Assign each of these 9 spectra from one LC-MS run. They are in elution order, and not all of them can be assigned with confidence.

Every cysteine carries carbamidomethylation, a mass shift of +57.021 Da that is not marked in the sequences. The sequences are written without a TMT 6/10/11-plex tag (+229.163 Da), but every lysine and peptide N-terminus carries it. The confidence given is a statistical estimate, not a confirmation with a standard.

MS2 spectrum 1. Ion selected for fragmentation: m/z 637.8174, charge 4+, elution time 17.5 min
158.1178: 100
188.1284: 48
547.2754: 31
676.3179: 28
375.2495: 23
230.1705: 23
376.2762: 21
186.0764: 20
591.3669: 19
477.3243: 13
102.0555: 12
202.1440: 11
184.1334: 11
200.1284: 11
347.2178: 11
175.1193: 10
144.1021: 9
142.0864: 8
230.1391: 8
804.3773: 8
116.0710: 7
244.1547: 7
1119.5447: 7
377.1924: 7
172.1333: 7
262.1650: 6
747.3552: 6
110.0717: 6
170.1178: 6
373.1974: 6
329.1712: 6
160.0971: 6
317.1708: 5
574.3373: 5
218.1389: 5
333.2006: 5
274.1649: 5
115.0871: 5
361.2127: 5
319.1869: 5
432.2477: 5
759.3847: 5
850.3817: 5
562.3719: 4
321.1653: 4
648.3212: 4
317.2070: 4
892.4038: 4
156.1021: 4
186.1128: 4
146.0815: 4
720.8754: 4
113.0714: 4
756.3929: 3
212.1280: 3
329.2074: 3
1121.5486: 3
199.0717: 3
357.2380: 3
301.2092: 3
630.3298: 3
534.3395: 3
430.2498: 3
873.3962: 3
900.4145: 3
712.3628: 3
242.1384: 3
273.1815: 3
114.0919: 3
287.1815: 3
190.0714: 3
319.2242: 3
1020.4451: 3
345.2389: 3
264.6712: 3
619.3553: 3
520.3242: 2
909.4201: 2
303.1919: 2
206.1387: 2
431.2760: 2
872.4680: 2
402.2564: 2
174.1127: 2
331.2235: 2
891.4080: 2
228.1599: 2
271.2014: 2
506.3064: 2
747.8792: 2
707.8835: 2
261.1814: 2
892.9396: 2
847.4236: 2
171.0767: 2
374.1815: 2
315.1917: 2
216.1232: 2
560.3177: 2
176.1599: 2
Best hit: MADEAGSEAHREGETRN(+0.98)TK [85%]
Peak annotations:
imm(E) 102.06
imm(H) 110.07
whole tag 230.17
b1 361.21
y1 376.28
b2 432.25
y2 477.32
b3 547.28
y3-H2O 574.34
a4 648.32
b4 676.32
y10-NH3++ 720.88
b5 747.36
y11-NH3++ 756.39
b6 804.38
b14++ 850.38
b7-H2O 873.40
b7 891.41
y14-NH3++ 892.94
b8 1020.45

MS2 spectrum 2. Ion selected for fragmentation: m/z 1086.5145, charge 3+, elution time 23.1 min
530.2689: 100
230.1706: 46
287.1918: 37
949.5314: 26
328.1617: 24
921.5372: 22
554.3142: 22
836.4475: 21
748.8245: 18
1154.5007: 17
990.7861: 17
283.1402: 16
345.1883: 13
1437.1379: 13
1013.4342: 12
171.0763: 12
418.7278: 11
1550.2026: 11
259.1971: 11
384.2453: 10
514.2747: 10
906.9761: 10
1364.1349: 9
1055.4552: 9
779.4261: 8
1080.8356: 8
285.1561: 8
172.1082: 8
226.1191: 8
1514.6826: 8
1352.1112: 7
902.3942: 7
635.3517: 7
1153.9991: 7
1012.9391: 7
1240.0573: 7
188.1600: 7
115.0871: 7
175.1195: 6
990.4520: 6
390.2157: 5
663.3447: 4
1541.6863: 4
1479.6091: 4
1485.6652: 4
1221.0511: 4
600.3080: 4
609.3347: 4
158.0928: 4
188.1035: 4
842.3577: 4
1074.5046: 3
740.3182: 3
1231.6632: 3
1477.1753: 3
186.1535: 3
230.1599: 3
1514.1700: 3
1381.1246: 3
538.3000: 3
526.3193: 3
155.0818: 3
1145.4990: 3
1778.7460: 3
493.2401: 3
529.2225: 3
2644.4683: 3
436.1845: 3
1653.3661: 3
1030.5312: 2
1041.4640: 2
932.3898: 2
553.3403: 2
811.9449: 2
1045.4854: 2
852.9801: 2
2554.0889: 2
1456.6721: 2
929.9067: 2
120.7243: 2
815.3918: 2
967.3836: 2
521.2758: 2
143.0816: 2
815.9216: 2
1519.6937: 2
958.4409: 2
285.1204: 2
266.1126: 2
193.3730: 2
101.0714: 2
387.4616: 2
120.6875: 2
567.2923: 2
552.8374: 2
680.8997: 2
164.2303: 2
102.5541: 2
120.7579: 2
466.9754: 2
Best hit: GPP(+15.99)GPQGLPGQP(+15.99)GTAGEPGRDGNP(+15.99)GSDGQP(+15.99)GR [20%]; GPP(+15.99)GPQGLPGQPGTAGEP(+15.99)GRDGNP(+15.99)GSDGQP(+15.99)GR [15%]
Same sequence; the site is what is uncertain.
Peak annotations under the best match:
imm(Q) 101.07
P(+15.99)G-CO internal 143.08
GP internal 155.08
y1-NH3 158.09
P(+15.99)G internal 171.08
y1 175.12
PQ internal 226.12
whole tag 230.17
a1 259.20
GPQ internal 283.14
GNP(+15.99) internal 285.12
b1 287.19
y3-NH3 328.16
y3 345.19
b2 384.25
PP(+15.99)GPQ internal 493.24
a4 526.32
P(+15.99)GTAGE internal 529.22
y5 530.27
b4 554.31
b6 779.43
b7 836.45
y9 902.39
a8 921.54
b8 949.53
y11-H2O 1055.46
precursor-NH3+++ 1080.84
b11 1231.66
y26++ 1240.06
y29++ 1381.12
y31-H2O++ 1477.18

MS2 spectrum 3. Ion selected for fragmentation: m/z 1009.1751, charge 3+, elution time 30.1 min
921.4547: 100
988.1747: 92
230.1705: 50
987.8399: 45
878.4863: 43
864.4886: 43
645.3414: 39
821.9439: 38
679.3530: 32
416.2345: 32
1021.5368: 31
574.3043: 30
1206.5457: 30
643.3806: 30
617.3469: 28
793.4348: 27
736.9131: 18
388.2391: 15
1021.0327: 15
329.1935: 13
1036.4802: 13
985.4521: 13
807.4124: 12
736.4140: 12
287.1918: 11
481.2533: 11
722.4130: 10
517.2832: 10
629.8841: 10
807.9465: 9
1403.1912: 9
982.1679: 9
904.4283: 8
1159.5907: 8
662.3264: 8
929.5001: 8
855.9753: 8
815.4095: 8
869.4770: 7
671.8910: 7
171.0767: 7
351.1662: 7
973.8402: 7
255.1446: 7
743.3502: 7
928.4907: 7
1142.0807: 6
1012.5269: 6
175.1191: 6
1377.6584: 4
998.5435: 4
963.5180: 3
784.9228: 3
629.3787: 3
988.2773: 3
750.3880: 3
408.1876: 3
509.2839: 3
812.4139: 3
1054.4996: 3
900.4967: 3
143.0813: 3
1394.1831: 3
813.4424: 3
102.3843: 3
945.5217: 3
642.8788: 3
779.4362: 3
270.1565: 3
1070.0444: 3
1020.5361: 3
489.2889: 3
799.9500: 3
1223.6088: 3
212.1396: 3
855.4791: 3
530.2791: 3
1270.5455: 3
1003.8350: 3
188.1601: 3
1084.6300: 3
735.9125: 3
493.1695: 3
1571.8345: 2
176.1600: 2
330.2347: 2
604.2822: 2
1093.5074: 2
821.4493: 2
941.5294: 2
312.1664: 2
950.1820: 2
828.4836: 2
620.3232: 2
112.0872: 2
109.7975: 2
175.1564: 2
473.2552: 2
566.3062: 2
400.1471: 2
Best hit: GETGAP(+15.99)GLKGENGLP(+15.99)GDNGAP(+15.99)GPM(+15.99)GPR [60%]; GETGAP(+15.99)GLKGENGLP(+15.99)GDNGAP(+15.99)GP(+15.99)MGPR [10%]
Same sequence; the site is what is uncertain.
Peak annotations under the best match:
imm(R-NH3) 112.09
y1 175.12
whole tag 230.17
y2-NH3 255.14
b1 287.19
y3-NH3 312.17
y3 329.19
a2 388.24
P(+15.99)GDN internal 400.15
b2 416.23
a3 489.29
y5-CH4SO 509.28
b3 517.28
y6-CH4SO 566.31
b4 574.30
a5 617.35
b9++ 643.38
b5 645.34
b10++ 671.89
y7-CH4SO 679.35
b11++ 736.41
b11++ isotope 736.91
y7 743.35
y8-CH4SO 750.39
b12-NH3++ 784.92
b12++ 793.43
y9-CH4SO 807.41
b7 815.41
b13++ 821.94
b14-H2O++ 869.48
b14++ 878.49
a8 900.50
y10-CH4SO 921.45
b8 928.49
b16++ 963.52
y10 985.45
precursor-CH4SO+++ 987.84
precursor-CH4SO+++ isotope 988.17
b17-NH3++ 1012.53
b17++ 1021.03
b17++ isotope 1021.54
y11-CH4SO 1036.48
y12-CH4SO 1093.51
b20++ 1142.08
y13-CH4SO 1206.55
y13 1270.55

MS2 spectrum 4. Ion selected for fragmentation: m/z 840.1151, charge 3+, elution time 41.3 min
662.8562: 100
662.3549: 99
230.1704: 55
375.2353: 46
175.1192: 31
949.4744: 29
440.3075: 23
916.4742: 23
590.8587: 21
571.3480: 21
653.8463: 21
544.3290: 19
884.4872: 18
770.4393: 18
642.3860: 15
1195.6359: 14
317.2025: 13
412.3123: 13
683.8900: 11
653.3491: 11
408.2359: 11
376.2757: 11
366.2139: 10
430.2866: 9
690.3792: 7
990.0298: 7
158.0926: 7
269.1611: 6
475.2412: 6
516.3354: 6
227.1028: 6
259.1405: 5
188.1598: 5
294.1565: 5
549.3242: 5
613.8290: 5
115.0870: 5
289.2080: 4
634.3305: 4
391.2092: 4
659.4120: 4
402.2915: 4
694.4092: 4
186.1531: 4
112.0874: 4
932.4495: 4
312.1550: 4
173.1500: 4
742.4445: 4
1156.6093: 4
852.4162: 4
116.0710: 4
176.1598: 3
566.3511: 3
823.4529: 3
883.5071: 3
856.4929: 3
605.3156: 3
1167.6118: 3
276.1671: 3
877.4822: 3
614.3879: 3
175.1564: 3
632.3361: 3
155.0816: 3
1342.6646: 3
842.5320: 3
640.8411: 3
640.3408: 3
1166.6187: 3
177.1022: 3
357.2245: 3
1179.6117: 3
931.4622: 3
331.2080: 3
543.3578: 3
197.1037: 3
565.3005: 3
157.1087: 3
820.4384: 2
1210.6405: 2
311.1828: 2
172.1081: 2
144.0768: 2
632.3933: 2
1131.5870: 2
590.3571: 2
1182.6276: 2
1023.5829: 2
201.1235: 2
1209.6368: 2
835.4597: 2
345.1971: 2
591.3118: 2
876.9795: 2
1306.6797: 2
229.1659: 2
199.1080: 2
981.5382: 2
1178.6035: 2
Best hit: PIMAQNPVDPPGRPEVTDVTR [99%]
Peak annotations:
imm(R-NH3) 112.09
PG internal 155.08
y1-H2O 157.11
y1-NH3 158.09
y1 175.12
PE-CO internal 199.11
VT internal 201.12
PE internal 227.10
whole tag 230.17
y2-NH3 259.14
y2 276.17
PGR internal 311.18
PVD internal 312.16
y3-H2O 357.22
y3 375.24
PPGR internal 408.24
a2 412.31
b2 440.31
a3 543.36
y10++ 565.30
b3 571.35
y5 591.31
y11-NH3++ 605.32
y11++ 613.83
a4 614.39
PPGRPE internal 634.33
b4 642.39
y12-H2O++ 653.35
y12-NH3++ 653.85
y12++ 662.35
y12++ isotope 662.86
y6 690.38
a5 742.44
b5 770.44
a6 856.49
b6 884.49
y8 916.47
b7 981.54
b9-NH3 1178.60
b9-NH3 isotope 1179.61
b9 1195.64
y12-NH3 1306.68

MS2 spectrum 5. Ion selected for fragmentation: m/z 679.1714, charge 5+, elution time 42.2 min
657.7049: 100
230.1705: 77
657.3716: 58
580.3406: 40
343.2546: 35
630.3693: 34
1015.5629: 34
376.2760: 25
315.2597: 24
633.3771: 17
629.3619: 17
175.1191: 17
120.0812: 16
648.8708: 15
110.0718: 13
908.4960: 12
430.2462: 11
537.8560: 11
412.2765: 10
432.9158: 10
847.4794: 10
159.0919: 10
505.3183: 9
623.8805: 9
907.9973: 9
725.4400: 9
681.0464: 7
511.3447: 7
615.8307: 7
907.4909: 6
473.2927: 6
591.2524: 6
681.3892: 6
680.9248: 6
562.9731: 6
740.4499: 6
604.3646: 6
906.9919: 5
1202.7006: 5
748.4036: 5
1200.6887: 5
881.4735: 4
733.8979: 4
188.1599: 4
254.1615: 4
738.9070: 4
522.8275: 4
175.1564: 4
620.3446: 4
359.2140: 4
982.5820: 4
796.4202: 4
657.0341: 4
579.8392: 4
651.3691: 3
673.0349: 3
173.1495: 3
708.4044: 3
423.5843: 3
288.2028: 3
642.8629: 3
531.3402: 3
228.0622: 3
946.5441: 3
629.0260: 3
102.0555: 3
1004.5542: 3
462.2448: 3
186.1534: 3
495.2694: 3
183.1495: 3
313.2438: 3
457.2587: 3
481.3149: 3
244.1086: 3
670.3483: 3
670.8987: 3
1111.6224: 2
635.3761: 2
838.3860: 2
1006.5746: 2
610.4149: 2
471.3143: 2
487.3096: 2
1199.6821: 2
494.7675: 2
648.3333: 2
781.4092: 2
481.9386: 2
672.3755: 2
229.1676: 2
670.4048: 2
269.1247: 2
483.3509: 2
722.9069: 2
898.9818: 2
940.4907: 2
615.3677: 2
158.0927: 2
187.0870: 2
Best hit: EQTKVDHFWGLDDDGDLKGGNK selected as M+1 [99%]
Peak annotations:
imm(E) 102.06
imm(H) 110.07
imm(F) 120.08
imm(W) 159.09
whole tag 230.17
b1 359.21
y1 376.28
b7+++ 432.92
b4++ 473.29
y5++ 481.31
b8+++ 481.94
b5++ 522.83
y6++ 537.86
b10+++ 562.97
b6++ 580.34
y4 604.36
y8-NH3++ 615.37
y8++ 623.88
b7++ 648.87
y9++ 681.39
y10++ 738.91
y11++ 796.42
y13++ 881.47

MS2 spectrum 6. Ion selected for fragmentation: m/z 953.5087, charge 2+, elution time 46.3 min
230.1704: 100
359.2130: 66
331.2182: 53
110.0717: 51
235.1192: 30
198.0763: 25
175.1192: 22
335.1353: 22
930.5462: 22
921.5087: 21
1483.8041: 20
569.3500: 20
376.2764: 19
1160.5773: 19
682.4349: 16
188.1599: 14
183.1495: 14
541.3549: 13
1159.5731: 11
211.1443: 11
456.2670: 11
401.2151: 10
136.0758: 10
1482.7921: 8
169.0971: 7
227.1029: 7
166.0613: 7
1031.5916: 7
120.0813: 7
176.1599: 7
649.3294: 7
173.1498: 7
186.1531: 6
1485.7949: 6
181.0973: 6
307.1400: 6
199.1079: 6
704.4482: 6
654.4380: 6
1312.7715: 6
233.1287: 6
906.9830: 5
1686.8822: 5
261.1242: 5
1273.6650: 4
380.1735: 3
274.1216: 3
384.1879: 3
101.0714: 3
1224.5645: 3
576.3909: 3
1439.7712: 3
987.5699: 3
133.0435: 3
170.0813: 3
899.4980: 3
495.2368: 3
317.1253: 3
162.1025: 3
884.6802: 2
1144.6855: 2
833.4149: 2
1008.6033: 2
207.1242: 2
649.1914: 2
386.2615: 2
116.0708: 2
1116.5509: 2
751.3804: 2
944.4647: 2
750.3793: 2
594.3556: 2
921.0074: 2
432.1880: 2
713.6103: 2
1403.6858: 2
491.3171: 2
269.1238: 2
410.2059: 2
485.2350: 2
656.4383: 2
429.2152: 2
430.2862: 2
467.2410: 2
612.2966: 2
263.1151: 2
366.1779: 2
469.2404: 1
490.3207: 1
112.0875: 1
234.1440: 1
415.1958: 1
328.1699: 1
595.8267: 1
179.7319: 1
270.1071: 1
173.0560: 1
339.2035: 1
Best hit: EPILPTQM(+15.99)TFTPER selected as M+1 [98%]
Peak annotations:
imm(Q) 101.07
imm(R-NH3) 112.09
imm(F) 120.08
y1 175.12
whole tag 230.17
a1 331.22
b1 359.21
y3-NH3 384.19
y3 401.22
b2 456.27
y4-NH3 485.24
a3 541.35
b3 569.35
y10++ 612.30
y5 649.33
a4 654.44
b4 682.43
y6 750.38
y6 isotope 751.38
y7-CH4SO 833.41
precursor-CH4SO++ 921.01
precursor-CH4SO++ isotope 921.51
b7 1008.60
y10-CH4SO 1159.57
y10-CH4SO isotope 1160.58
y13-CH4SO 1482.79
y13-CH4SO isotope 1483.80

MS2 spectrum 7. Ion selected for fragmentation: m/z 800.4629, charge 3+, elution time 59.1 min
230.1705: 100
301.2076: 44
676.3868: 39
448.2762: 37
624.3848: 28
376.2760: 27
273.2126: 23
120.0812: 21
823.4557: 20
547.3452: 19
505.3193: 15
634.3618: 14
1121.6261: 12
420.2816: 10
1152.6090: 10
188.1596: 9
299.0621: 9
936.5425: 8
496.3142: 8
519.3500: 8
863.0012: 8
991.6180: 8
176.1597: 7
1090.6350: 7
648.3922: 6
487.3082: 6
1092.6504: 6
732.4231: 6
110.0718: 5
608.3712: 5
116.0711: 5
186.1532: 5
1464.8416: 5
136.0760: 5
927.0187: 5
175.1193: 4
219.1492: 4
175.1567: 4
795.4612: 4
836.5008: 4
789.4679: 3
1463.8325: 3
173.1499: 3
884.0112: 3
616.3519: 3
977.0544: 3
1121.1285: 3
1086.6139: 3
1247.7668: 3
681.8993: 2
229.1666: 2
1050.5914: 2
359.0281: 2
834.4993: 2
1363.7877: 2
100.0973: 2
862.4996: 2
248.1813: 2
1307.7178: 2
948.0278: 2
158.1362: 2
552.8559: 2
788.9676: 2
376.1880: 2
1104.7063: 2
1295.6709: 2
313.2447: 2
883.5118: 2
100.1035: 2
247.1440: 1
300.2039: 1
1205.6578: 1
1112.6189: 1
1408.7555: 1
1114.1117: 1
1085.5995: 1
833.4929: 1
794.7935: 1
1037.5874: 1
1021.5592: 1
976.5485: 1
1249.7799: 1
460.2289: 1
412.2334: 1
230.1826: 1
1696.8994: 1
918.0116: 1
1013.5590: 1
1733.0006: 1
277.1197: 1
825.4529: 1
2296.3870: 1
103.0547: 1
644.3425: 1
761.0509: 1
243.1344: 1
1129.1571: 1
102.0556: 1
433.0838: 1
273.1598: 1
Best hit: AFVEFLTDE(+14.02)IKEEK [90%]
Peak annotations:
imm(E) 102.06
imm(F) 120.08
FV-CO internal 219.15
whole tag 230.17
FV internal 247.14
a1 273.21
EF internal 277.12
b1 301.21
FVE internal 376.19
y1 376.28
a2 420.28
b2 448.28
y2-H2O 487.31
y4++ 496.31
y2 505.32
a3 519.35
b3 547.35
y5++ 552.86
y3-H2O 616.35
y6++ 624.38
y3 634.36
a4 648.39
b4 676.39
y7++ 681.90
y8++ 732.42
y9++ 788.97
precursor-NH3+++ 794.79
a5 795.46
b5 823.46
y10++ 862.50
b11++ 883.51
y11-H2O++ 918.01
y11++ 927.02
b6 936.54
b12++ 948.03
y12++ 976.55
y4 991.62
b7 1037.59
y5 1104.71
b8 1152.61
y6 1247.77
b9 1295.67
b10 1408.76
y8 1463.83
y8 isotope 1464.84

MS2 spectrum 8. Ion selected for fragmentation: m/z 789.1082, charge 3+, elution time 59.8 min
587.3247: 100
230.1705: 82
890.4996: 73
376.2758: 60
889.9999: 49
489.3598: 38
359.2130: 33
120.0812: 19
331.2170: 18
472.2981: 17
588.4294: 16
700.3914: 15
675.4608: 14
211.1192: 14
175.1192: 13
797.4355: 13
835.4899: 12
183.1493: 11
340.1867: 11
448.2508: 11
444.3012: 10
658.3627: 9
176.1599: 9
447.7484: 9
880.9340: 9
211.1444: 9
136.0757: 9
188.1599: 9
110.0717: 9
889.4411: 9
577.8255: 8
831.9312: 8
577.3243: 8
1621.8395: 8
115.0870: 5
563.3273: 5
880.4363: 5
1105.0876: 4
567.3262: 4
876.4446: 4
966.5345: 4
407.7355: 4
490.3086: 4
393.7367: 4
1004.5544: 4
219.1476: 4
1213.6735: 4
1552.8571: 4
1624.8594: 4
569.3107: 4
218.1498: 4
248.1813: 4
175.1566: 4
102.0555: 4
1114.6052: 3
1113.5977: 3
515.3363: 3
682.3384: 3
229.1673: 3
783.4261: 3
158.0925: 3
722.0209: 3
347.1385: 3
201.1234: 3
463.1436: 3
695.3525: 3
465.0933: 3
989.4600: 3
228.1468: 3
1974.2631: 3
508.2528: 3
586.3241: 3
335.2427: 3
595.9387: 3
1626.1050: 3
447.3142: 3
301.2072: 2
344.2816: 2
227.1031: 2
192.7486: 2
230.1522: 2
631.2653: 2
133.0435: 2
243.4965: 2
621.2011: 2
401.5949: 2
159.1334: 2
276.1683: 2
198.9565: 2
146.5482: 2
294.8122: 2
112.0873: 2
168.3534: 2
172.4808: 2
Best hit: ELN(+0.98)ARPLEVFMCSVLK [99%]
Peak annotations:
imm(E) 102.06
imm(R-NH3) 112.09
imm(F) 120.08
imm(C(cam)) 133.04
PL-CO internal 183.15
PL internal 211.14
AR internal 228.15
whole tag 230.17
a1 331.22
PLE internal 340.19
CSV internal 347.14
b1 359.21
y1 376.28
b5++ 407.74
a2 444.30
b6-NH3++ 447.75
b2 472.30
y2 489.36
b3-H2O 569.31
b8++ 577.32
b8++ isotope 577.83
PLEVF internal 586.32
b3 587.32
y3 588.43
b4 658.36
y4 675.46
b10++ 700.39
precursor-NH3+++ 783.43
b5-NH3 797.44
y5 835.49
b13-H2O++ 880.44
b13-NH3++ 880.93
b13++ 889.44
y13++ 890.00
y13++ isotope 890.50
y6 966.53
y7 1113.60
y7 isotope 1114.61

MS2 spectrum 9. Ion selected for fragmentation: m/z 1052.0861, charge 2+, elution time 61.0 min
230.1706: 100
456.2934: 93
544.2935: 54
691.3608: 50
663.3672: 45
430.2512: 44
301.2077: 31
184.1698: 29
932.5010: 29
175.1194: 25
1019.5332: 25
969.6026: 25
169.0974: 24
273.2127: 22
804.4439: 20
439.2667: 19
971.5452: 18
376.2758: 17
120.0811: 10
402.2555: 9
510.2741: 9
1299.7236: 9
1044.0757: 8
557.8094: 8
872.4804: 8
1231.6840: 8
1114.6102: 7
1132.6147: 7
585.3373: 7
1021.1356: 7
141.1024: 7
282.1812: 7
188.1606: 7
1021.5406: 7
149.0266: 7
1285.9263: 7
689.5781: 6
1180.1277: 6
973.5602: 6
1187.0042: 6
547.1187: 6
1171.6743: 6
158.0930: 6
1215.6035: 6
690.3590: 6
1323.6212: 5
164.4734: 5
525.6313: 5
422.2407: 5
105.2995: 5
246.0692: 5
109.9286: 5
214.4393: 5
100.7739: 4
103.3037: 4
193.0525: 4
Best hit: AENFIQSIVSTVEPALR [99%]
Peak annotations:
imm(F) 120.08
PA-CO internal 141.10
y1-NH3 158.09
PA internal 169.10
y1 175.12
whole tag 230.17
a1 273.21
PAL internal 282.18
b1 301.21
a2 402.26
b2 430.25
y4-NH3 439.27
y4 456.29
b3 544.29
y5 585.34
a4 663.37
b4 691.36
b5 804.44
y8 872.48
b6 932.50
y9 971.55
b7 1019.53
b8-H2O 1114.61
b8 1132.61
y11 1171.67
b9 1231.68
y12 1299.72

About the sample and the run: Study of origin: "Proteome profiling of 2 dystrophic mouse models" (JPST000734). This sample is of Mus musculus origin. Sample conditions: strain: C57BL/6 background; material: tibialis anterior muscle; health: mixed: healthy and Duchenne muscular dystrophy models; multiplexed genotypes: wild type, mdx, mdx52 (3 mice each); fraction: IEF fraction 47. Enzyme: trypsin. Mass spectrometer: Q Exactive. Fragmentation method: HCD.